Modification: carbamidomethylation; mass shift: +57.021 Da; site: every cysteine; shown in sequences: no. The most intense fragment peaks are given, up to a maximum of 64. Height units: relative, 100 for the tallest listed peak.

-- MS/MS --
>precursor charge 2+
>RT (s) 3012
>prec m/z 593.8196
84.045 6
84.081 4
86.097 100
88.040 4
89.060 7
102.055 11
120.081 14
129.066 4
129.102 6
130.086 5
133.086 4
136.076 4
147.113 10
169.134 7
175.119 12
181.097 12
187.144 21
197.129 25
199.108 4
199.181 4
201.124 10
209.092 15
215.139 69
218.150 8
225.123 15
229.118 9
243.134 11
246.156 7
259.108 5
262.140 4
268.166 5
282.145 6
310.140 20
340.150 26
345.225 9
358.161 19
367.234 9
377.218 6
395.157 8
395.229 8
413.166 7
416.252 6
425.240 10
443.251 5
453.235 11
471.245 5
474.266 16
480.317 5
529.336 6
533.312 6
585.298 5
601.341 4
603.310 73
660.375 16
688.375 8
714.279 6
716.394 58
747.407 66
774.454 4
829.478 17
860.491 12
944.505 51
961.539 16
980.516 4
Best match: EIDLIEEVAR [99%]
Mods: none | Elemental formula: C51H87N13O19 | Mass error: +0.4 ppm | Bonds covered: 8 of 9 | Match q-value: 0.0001 | From protein: Phenylalanine--tRNA ligase beta subunit (pheT, P74296)
Annotation: {"y1": 175.119, "y2": 246.156, "y3": 345.225, "y4": 474.266, "y5": 603.310, "y6": 716.394, "y7": 829.478, "y8": 944.505, "b2": 243.134, "b3": 358.161, "b4": 471.245, "b2-H2O": 225.123, "b3-H2O": 340.150, "b4-H2O": 453.235, "a1": 102.055, "a2": 215.139, "a4": 443.251, "internal ID-CO": 201.124, "internal ID": 229.118, "immonium E-H2O": 84.045, "immonium L/I": 86.097, "immonium D": 88.040}

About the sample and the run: The biological source of the sample is Synechocystis sp. PCC 6803 substr. GT-I. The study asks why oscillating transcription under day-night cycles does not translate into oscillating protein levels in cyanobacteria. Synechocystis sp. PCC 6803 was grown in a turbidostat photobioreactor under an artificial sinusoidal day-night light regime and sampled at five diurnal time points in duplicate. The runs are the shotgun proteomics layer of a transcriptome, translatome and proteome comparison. Sample details: strain: PCC 6803 substrain GT-I; material: cells; medium: BG-11; setting: turbidostat photobioreactor, artificial day-night light regime, 7% CO2. Proteins were subjected to digestion with trypsin. MS2 spectra: HCD, acquired on Q Exactive HF.